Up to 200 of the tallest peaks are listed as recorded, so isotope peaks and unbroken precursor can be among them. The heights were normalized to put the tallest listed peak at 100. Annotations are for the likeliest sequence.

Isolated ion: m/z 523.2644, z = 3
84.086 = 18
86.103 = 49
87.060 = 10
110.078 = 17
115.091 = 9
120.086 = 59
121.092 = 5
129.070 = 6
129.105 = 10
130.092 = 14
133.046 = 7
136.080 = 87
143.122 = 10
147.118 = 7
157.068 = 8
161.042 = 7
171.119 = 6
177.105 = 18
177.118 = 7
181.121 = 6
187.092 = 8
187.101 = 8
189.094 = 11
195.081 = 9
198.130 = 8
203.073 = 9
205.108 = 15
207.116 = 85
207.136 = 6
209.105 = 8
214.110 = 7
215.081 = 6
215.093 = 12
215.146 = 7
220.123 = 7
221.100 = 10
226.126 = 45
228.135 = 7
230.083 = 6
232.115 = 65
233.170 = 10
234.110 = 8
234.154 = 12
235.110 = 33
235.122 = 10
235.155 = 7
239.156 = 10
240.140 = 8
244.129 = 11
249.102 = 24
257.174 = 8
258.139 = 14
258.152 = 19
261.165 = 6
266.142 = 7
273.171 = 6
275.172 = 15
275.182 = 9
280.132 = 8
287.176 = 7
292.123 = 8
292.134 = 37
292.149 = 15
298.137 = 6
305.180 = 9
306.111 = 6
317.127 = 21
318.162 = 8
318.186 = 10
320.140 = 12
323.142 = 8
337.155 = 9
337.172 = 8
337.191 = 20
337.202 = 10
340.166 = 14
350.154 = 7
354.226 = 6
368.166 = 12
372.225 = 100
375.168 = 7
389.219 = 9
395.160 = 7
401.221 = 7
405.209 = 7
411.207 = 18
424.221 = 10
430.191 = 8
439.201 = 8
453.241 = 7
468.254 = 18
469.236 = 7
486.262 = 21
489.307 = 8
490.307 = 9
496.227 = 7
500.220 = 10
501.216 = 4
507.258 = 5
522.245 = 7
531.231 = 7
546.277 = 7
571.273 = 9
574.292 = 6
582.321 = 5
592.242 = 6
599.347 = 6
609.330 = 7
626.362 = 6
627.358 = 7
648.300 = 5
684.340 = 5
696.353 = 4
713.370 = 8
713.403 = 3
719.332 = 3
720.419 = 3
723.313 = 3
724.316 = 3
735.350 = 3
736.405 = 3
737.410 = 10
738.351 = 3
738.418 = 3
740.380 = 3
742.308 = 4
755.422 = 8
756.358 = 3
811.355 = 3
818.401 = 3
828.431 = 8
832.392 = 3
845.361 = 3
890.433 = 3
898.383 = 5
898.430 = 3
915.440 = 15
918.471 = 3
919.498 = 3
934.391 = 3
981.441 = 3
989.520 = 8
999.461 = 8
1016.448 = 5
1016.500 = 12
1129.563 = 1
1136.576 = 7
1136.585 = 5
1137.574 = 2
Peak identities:
mz,ion
147.12,y1 +K
275.17,y2 +Q
372.23,y3 +P
486.26,y4 +N
599.35,y5 +L
713.37,y6 +N
828.43,y7 +D
915.44,y8 +S
1016.50,y9 +T
1129.56,y10 +I
235.11,b2 +AY
292.13,b3 +G
439.20,b4 +F
740.38,b7 +ITS
129.11,y1-H2O
258.14,y2-NH3
468.25,y4-H2O
469.24,y4-NH3
235.12,y4-NH3²⁺
582.32,y5-NH3
696.35,y6-NH3
898.43,y8-NH3
999.46,y9-NH3
207.12,a2
411.21,a4
318.19,internal GFI
340.17,internal NPQ
368.17,internal YGF
430.19,internal SDNL
453.24,internal LNPQ
ID: AYGFITSDNLNPQK
Confidence: firm, 99%
Alternatives: none
Molecular formula: C70H106N18O23
Calculated monoisotopic mass: 1566.7678 Da
Explained intensity: 30%
Backbone bonds with an ion: 12 of 13
From protein: Probable L-asparaginase (ansA, Q9ZLB9)
Residues: 294-307
Stretches of unproven order: A1-Y2

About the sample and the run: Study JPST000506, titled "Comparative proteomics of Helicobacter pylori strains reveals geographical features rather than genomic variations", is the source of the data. Conditions of this sample: organism: Helicobacter pylori. Enzyme: trypsin.